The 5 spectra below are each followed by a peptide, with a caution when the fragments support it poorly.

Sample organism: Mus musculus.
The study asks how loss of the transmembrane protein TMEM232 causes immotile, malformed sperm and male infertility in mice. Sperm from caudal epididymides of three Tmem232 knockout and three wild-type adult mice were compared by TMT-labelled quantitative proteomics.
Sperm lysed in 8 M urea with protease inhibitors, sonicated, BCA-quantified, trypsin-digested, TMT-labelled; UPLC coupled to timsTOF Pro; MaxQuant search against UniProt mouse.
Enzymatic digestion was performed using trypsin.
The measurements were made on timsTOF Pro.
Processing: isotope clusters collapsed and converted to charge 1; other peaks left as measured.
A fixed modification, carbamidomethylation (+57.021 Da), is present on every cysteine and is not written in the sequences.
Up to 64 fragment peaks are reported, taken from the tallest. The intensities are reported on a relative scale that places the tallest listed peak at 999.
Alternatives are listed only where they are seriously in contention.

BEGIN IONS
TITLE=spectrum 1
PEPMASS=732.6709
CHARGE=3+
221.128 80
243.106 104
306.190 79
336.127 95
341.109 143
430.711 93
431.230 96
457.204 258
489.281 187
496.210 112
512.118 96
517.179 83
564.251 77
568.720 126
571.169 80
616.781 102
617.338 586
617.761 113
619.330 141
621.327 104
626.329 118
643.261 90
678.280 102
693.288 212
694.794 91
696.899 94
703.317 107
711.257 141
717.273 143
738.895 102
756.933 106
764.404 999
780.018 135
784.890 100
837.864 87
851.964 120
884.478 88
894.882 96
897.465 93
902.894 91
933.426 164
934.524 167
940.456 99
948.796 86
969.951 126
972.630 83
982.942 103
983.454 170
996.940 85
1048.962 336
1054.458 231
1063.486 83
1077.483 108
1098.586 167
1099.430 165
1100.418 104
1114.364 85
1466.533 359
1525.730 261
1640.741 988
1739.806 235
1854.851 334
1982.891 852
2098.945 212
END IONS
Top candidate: VNENVDGSFDYGIFQINSR, carrying a sodium ion in place of a proton (+21.982 Da) at an undetermined site, probable
Protein match: Lysozyme-like protein 6 (Lyzl6, Q9DA11)
Ion assignments:
764.404 → y6
1640.741 → y14
1982.891 → y17
617.338 → y5
1048.962 → y18++
1525.730 → y13
457.204 → b4
1739.806 → y15
489.281 → y4
934.524 → y8
1099.430 → b10
982.942 → y17-H2O++

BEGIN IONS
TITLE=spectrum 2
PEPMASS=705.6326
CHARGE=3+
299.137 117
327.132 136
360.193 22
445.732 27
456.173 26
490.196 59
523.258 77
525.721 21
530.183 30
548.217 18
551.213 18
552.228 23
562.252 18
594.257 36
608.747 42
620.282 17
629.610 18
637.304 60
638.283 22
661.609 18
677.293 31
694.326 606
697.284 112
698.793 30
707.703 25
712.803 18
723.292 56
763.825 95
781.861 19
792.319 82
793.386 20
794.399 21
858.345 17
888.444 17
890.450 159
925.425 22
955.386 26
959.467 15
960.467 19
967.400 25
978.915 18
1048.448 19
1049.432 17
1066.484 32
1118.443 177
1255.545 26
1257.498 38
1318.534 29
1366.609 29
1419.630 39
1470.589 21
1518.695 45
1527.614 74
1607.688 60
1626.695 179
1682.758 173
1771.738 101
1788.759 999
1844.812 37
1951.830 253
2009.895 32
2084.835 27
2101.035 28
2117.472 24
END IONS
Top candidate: YYYVCH[Oxidation]YCPVGNYQGR, possible; YYYVCHYCP[Oxidation]VGNYQGR, unlikely
The doubt is over which residue is modified.
Ion assignments, taking the likeliest candidate:
1788.759 → y14
694.326 → y6
1951.830 → y15
890.450 → y8
327.132 → b2
299.137 → a2
1771.738 → y14-NH3
763.825 → y12++
523.258 → y4
637.304 → y5
490.196 → b3
677.293 → y6-NH3
1366.609 → y11
445.732 → y8++
360.193 → y3
793.386 → y7
620.282 → y5-NH3

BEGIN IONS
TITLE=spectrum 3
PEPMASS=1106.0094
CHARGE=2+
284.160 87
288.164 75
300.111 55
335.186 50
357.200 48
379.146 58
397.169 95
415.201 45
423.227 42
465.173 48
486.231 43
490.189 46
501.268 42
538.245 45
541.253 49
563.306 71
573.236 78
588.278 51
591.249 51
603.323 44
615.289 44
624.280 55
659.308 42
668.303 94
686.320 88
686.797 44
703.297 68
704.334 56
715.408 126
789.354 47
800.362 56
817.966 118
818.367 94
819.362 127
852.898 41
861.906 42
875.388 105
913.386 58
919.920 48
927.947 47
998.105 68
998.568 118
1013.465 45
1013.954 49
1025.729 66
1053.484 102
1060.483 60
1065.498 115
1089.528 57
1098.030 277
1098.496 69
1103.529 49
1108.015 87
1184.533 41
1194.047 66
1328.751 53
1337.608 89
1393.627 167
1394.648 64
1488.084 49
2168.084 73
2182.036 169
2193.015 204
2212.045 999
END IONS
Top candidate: GETAMTINGPWAW[Dioxidation]SNIDTSK, unlikely
Ion assignments:
1393.627 → y12
875.388 → b9
1053.484 → y9
818.367 → b8
686.320 → b7-H2O
573.236 → b6-H2O
563.306 → y5
704.334 → b7
800.362 → b8-H2O
591.249 → b6
490.189 → b5
852.898 → y15-NH3++

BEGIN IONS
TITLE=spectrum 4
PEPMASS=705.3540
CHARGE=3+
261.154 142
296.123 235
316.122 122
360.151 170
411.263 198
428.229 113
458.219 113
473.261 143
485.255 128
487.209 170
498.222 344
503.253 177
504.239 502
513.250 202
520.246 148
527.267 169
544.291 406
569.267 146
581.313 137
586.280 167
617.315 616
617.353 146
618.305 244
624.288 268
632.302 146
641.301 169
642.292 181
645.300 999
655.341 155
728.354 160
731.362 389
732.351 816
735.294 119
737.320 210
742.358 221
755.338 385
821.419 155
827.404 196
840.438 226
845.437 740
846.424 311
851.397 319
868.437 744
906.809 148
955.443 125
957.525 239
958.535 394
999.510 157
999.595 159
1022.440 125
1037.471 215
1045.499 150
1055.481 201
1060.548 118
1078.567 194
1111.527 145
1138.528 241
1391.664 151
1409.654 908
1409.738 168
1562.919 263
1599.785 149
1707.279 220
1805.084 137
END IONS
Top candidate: VPWDFPPDTTLLDLQN[Deamidated]NK, likely; VPWDFPPDTTLLDLQNN[Deamidated]K, unlikely
The doubt is over which residue is modified.
Protein match: Decorin (Dcn, P28654)
Ion assignments, taking the likeliest candidate:
645.300 → b5
732.351 → y6
845.437 → y7
617.315 → y5
504.239 → y4
958.535 → y8
1138.528 → b10-H2O
742.358 → b6
1037.471 → b9-H2O
1055.481 → b9
487.209 → y4-NH3
1599.785 → y14-NH3
261.154 → y2

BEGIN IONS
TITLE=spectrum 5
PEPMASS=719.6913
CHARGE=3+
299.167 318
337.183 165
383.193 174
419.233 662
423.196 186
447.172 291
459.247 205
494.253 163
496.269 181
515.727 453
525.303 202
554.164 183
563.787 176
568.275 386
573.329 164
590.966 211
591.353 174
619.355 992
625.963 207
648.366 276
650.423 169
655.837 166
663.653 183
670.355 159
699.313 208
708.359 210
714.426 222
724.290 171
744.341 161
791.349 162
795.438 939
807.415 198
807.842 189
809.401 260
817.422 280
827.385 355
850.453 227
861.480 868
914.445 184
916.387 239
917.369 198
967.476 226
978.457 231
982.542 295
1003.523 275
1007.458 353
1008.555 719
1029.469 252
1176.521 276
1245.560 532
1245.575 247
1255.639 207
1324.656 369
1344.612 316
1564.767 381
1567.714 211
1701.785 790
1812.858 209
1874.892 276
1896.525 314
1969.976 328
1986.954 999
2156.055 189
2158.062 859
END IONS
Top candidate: AVIGDHGDEIFSVFGSPFLK with a sodium ion in place of a proton (+21.982 Da) (unlocalised), possible
Ion assignments:
1986.954 → y18
795.438 → y7
1245.560 → b12-H2O
1564.767 → y14
827.385 → b16++
1344.612 → b13-H2O
1176.521 → b11
648.366 → y6
1029.469 → b10
916.387 → b9
423.196 → int IGDH
591.353 → y5
573.329 → y5-H2O